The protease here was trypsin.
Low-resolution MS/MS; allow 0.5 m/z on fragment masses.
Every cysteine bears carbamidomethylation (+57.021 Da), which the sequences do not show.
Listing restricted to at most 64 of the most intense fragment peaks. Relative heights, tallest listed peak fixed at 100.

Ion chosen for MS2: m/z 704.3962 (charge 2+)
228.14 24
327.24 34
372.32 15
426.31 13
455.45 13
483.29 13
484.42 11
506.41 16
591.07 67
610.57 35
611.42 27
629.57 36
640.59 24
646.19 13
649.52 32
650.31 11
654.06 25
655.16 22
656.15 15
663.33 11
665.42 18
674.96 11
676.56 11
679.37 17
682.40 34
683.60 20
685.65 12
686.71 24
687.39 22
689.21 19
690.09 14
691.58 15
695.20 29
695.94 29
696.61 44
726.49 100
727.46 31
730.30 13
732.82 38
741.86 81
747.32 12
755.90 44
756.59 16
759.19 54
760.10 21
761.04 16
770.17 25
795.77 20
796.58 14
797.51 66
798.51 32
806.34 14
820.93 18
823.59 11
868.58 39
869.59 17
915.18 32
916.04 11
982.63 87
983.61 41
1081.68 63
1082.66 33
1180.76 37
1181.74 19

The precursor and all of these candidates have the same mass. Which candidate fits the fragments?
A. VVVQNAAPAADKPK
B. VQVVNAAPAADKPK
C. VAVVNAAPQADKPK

The answer is B.

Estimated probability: 99%
Assigned peaks:
- 726.49: y7
- 982.63: y10
- 591.07: y12++
- 797.51: y8
- 1081.68: y11
- 983.61: y10 M+1
- 868.58: y9
- 1180.76: y12
- 629.57: y6
- 327.24: b3
- 682.40: b7
- 1082.66: y11 M+1
- 798.51: y8 M+1
- 727.46: y7 M+1
- 228.14: b2
- 1181.74: y12 M+1
- 665.42: b7-NH3
- 869.59: y9 M+1
- 372.32: y3
- 426.31: b4